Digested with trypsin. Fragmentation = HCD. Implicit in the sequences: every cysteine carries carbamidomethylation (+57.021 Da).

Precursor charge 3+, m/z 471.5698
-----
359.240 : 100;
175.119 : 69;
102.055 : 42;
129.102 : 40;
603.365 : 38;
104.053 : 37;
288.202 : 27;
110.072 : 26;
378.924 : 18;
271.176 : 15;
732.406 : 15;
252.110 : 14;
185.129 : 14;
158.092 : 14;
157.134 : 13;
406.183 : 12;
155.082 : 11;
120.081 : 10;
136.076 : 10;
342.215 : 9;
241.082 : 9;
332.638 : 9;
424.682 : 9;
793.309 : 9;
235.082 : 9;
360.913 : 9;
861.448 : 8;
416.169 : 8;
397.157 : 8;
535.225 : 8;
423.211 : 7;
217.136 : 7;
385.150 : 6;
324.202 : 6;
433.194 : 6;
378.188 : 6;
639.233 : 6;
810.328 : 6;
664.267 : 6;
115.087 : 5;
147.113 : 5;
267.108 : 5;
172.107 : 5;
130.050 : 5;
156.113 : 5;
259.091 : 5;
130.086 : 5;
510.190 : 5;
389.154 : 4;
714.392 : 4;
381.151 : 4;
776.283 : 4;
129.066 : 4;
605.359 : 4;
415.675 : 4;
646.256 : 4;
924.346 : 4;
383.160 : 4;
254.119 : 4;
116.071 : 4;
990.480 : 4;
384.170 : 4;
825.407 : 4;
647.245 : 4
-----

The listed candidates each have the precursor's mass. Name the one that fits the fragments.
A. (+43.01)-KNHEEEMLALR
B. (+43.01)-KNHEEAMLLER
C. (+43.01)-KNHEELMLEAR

It's A: (+43.01)-KNHEEEMLALR. Matched fragment ions of the b and y series: 10 for A, 6 for B and 6 for C.

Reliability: firm
Peaks accounted for: 359.240 [y3], 175.119 [y1], 102.055 [imm(E)], 603.365 [y5], 104.053 [imm(M)], 288.202 [y2], 110.072 [imm(H)], 271.176 [y2-NH3], 732.406 [y6], 252.110 [int. NH], 185.129 [int. LA], 158.092 [y1-NH3], 157.134 [int. LA-CO], 406.183 [b3-NH3], 342.215 [y3-NH3], 241.082 [int. EE-H2O], 332.638 [b5-NH3++], 793.309 [b6-NH3], 861.448 [y7], 397.157 [b6-NH3++], 535.225 [b4-NH3], 423.211 [b3], 810.328 [b6], 664.267 [b5-NH3], 267.108 [int. HE], 172.107 [b1], 259.091 [int. EE], 510.190 [int. NHEE], 714.392 [y6-H2O], 381.151 [int. NHE], 924.346 [b7-NH3], 990.480 [y8]